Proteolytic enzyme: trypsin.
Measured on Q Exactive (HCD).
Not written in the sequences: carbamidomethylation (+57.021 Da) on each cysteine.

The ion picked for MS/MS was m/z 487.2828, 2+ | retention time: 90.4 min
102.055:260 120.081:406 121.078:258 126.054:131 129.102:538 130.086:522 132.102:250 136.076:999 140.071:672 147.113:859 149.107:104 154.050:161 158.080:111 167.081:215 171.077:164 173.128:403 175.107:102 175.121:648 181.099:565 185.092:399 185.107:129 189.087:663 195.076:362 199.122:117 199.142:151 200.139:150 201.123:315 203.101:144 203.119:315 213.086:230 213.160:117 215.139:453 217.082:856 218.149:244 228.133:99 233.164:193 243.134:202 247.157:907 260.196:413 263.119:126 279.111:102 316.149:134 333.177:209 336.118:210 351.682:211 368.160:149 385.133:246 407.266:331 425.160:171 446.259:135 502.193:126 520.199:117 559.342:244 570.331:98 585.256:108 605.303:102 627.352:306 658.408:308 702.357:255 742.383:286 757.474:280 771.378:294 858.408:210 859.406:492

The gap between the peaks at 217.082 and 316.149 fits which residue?
The match is valine (V): gap 99.067, residue mass 99.068.

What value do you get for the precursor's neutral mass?
(m/z − 1.00728) × 2 = 972.551 Da.

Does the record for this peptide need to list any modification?
No, none to report.

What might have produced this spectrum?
{"SEVVIIDAK": "firm, 99%"}

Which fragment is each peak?
Imm-E at 102.055 | y1-18 at 129.102 | y1-17 at 130.086 | y1 at 147.113 | a2 at 189.087 | y2-18 at 200.139 | y2-17 at 201.123 | b2 at 217.082 | y2 at 218.149 | b3 at 316.149 | y3 at 333.177 | y4 at 446.259 | y5 at 559.342 | y6 at 658.408 | y7 at 757.474

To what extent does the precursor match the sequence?
The calculated m/z equals 487.2819; accordingly, the error equals +1.9 ppm.

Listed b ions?
b2 and b3.